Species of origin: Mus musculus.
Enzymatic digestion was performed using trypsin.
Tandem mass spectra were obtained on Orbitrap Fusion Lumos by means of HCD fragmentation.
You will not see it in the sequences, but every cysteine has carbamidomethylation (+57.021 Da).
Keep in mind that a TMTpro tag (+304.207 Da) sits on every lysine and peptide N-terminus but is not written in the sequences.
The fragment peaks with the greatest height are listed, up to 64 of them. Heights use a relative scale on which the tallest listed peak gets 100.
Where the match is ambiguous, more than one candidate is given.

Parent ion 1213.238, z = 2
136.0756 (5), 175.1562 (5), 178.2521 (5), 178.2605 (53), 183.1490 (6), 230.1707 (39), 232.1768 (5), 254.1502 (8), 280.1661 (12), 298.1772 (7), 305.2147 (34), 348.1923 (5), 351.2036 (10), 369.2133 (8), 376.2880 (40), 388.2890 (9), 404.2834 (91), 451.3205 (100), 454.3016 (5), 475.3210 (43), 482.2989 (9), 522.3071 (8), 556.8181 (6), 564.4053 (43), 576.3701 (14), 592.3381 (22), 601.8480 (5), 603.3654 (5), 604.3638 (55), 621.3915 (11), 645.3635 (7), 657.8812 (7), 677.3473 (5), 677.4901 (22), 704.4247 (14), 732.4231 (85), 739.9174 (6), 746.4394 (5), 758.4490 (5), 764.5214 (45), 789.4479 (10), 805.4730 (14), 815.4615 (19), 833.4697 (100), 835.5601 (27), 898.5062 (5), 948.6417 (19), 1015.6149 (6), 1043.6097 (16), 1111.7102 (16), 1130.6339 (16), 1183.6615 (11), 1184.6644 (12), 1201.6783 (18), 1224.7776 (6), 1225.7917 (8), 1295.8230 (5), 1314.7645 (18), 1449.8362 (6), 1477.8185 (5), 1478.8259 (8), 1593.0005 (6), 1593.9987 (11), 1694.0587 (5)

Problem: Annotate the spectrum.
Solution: 451.3205: y1, 833.4697: b5, 404.2834: b1, 732.4231: b4, 604.3638: b3, 764.5214: y4, 564.4053: y2, 475.3210: b2, 376.2880: a1, 305.2147: tag ion, 835.5601: y5, 677.4901: y3, 948.6417: y6, 815.4615: b5-H2O, 1201.6783: b9, 1314.7645: b10, 1130.6339: b8, 1111.7102: y7, 1043.6097: b7, 704.4247: a4, 805.4730: a5, 576.3701: a3, 280.1661: int(PLS-H2O), 1184.6644: b9-H2O M+1, 1183.6615: b9-H2O, 482.2989: int(PLSAL), 369.2133: int(PLSA), 1478.8259: b11 M+1, 298.1772: int(PLS), 645.3635: int(PLSALY), 1449.8362: a11, 1593.0005: y12, 1015.6149: a7, 136.0756: immonium Y, 1477.8185: b11, 348.1923: int(ALY), 1694.0587: y13, 1295.8230: y9

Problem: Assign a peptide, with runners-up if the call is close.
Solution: VAEQTPLSALYLASLIK
Certainty: almost certain, 99%

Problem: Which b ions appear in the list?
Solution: b1, b2, b3, b4, b5, b7, b8, b9, b10 and b11.

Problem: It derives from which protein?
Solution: Aldehyde dehydrogenase X, mitochondrial (Aldh1b1, Q9CZS1), residues 212 to 228.

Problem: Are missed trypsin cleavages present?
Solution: None.

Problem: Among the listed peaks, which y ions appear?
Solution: y1, y2, y3, y4, y5, y6, y7, y9, y12 and y13.